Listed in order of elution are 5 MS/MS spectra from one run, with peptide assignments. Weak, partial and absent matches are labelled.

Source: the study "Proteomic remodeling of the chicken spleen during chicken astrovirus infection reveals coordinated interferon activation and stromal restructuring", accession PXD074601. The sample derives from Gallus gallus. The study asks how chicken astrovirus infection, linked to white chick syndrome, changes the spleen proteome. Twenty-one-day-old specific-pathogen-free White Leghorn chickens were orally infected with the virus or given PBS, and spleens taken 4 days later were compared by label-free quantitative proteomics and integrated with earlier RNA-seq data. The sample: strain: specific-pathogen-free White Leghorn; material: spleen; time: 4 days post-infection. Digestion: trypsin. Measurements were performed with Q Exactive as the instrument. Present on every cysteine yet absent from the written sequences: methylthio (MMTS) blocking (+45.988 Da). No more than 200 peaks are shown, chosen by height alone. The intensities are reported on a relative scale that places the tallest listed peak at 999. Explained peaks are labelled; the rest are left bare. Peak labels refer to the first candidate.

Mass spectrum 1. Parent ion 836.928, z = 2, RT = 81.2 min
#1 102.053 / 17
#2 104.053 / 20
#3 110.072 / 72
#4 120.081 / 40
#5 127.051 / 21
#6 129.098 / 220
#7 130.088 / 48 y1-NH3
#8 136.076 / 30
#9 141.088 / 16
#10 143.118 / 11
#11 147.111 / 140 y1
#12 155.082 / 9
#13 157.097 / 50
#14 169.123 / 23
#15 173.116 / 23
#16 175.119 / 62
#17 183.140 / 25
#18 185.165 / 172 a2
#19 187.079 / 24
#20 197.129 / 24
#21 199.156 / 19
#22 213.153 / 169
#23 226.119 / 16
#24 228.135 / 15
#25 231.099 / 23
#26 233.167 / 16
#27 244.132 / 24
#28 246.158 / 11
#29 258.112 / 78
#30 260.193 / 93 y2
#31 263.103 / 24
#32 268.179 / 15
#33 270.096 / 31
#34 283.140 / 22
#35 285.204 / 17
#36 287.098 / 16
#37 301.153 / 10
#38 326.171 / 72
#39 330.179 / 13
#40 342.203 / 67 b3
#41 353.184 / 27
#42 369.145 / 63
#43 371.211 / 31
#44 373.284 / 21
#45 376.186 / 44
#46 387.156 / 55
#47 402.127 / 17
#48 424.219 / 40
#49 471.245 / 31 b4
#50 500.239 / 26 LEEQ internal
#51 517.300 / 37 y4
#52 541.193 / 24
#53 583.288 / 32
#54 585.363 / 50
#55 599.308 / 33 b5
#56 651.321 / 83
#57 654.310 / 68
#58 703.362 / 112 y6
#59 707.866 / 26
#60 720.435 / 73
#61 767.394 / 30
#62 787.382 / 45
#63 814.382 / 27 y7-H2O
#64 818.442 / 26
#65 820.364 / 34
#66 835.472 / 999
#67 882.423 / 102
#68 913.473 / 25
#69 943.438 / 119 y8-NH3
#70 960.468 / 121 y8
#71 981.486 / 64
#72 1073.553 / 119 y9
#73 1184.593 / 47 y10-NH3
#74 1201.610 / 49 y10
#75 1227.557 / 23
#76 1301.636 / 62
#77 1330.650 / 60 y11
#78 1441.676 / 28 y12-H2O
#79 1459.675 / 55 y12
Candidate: VLEEQIQEGEEQLK picked at isotope +1
Assignment confidence: almost certain

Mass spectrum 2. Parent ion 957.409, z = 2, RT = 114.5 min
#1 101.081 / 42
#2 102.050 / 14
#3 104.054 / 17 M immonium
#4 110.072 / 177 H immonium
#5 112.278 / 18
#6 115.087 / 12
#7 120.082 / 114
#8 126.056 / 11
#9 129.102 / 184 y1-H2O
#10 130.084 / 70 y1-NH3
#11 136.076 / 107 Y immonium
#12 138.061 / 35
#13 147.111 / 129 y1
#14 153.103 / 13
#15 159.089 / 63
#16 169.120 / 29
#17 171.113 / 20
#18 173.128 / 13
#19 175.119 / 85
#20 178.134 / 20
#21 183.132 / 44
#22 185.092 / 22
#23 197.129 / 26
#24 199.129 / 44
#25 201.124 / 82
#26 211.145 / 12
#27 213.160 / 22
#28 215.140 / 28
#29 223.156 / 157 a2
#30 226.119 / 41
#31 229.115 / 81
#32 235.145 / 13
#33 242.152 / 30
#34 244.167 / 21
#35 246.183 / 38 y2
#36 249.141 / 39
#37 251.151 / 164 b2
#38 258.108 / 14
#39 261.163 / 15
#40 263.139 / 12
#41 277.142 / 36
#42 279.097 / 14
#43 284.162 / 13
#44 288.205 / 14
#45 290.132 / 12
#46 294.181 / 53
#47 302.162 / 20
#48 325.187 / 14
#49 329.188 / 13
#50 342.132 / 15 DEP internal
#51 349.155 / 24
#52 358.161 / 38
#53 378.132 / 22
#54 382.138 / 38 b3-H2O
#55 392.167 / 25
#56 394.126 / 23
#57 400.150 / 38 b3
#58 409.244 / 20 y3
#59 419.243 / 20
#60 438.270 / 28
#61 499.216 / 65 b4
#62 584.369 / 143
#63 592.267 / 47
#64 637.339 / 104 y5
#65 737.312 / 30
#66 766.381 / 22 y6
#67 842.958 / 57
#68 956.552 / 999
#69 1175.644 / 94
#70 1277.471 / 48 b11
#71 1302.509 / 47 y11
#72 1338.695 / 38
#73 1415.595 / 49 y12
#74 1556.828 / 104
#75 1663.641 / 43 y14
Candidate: HLCVLASNCDEPMYVK
Assignment confidence: almost certain

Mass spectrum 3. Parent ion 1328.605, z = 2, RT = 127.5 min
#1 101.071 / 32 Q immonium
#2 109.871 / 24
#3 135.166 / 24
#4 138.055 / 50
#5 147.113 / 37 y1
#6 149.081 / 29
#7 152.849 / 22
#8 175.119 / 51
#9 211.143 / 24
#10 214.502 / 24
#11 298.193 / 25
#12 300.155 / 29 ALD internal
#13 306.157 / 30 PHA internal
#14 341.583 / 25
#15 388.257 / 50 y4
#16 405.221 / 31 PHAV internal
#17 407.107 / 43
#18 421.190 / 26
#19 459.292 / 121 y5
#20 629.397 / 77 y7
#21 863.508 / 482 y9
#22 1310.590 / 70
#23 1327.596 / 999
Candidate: AALDCSTSQLDEFYSDPHAVAGALK picked at isotope +1
Assignment confidence: about even

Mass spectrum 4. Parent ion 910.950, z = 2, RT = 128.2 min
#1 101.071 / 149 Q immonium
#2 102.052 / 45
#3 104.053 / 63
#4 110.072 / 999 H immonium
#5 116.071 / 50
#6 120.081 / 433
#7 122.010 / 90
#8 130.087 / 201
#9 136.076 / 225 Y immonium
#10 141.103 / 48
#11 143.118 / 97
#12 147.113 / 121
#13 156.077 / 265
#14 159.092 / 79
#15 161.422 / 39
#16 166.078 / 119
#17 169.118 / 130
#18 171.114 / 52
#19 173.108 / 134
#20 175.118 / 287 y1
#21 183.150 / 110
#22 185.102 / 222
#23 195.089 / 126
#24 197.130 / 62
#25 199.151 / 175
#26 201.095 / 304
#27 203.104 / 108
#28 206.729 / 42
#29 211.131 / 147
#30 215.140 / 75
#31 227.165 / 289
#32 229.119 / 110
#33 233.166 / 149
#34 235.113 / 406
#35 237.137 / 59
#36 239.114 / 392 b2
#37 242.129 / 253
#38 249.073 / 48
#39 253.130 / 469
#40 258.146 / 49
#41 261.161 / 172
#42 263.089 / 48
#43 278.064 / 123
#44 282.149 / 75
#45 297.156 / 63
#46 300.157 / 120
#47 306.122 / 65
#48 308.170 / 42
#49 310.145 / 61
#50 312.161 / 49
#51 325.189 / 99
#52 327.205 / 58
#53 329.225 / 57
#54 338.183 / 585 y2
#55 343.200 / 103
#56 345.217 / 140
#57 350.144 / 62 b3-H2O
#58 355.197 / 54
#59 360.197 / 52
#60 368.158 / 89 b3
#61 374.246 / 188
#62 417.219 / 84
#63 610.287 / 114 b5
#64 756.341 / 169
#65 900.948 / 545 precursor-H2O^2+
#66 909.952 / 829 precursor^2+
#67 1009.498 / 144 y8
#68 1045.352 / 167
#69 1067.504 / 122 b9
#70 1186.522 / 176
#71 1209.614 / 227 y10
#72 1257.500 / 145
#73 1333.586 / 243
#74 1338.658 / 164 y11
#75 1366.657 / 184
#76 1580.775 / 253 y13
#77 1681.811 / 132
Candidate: HTELESIQEVLSDYR picked at isotope +2
Assignment confidence: almost certain

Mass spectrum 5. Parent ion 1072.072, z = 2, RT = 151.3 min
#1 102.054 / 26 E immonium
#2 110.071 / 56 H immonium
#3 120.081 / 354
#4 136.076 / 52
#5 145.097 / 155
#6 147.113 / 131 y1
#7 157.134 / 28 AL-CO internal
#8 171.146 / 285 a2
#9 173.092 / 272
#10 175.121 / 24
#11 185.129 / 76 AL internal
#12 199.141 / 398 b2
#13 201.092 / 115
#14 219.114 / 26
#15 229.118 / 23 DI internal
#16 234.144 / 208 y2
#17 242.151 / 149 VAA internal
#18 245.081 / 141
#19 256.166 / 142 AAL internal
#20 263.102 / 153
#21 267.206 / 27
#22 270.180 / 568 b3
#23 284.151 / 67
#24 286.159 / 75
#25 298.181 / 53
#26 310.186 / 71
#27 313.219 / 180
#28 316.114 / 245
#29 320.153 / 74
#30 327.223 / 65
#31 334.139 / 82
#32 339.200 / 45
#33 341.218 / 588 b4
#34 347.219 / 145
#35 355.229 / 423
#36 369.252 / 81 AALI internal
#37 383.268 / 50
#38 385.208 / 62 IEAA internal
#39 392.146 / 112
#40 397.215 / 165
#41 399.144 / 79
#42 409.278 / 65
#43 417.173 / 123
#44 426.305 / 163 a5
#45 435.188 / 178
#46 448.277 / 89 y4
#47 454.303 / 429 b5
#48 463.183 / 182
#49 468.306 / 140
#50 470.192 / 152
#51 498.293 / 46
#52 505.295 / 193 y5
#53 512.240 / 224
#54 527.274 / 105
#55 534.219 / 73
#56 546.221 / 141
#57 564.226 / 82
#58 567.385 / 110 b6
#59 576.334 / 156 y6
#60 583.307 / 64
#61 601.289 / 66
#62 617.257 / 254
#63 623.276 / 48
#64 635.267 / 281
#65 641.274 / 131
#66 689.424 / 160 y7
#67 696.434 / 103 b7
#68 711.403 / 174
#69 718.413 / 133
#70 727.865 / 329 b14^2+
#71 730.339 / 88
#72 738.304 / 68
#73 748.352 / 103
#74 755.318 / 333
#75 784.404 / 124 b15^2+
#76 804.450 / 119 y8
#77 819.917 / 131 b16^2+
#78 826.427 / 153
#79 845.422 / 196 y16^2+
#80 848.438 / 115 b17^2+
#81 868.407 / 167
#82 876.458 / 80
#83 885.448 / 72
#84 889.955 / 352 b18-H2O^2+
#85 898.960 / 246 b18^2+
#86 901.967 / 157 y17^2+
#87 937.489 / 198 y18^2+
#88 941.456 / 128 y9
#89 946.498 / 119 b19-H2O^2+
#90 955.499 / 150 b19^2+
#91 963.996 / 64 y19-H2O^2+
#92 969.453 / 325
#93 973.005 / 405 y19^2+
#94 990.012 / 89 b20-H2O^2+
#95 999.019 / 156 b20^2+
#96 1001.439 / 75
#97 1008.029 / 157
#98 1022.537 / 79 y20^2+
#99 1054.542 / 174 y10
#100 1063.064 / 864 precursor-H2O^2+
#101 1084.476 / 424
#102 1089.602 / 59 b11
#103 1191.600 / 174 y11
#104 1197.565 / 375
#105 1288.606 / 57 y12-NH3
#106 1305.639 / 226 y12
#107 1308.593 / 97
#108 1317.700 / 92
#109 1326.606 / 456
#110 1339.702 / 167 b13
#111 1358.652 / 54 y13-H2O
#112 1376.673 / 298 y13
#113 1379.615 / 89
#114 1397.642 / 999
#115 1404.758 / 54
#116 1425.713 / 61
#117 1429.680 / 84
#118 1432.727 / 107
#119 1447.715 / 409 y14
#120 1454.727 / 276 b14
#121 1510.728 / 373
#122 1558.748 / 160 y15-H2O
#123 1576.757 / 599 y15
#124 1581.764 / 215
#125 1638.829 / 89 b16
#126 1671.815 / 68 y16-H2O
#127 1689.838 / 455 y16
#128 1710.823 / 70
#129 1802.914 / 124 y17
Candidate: VVAALIEAANHIDDIAGTLSK, carrying a sodium ion in place of a proton (+21.982 Da) at an undetermined site
Assignment confidence: highly likely